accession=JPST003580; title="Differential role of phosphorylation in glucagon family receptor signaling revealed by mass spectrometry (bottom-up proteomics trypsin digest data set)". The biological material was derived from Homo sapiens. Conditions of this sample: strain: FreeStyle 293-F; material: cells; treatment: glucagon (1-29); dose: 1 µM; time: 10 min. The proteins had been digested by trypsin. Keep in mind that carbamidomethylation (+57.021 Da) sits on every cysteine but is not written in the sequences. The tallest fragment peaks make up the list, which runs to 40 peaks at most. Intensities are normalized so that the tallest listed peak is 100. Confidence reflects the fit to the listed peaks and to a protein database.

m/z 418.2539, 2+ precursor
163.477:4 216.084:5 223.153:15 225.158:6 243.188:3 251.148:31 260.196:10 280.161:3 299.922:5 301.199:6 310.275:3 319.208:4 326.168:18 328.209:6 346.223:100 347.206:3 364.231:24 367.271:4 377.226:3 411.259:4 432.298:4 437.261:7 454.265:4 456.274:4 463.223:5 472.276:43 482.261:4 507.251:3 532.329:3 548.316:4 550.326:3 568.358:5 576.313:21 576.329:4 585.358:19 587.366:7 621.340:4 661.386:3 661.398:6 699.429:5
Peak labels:
346.22 → b3-H2O
472.28 → y4
251.15 → b2
364.23 → b3
576.31 → b5
585.36 → y5
326.17 → int. LPD
223.15 → a2
260.20 → y2
454.27 → y4-H2O
548.32 → a5
Top hit: HILPDLK (prob. 0.70)
Observed mass: 834.493 Da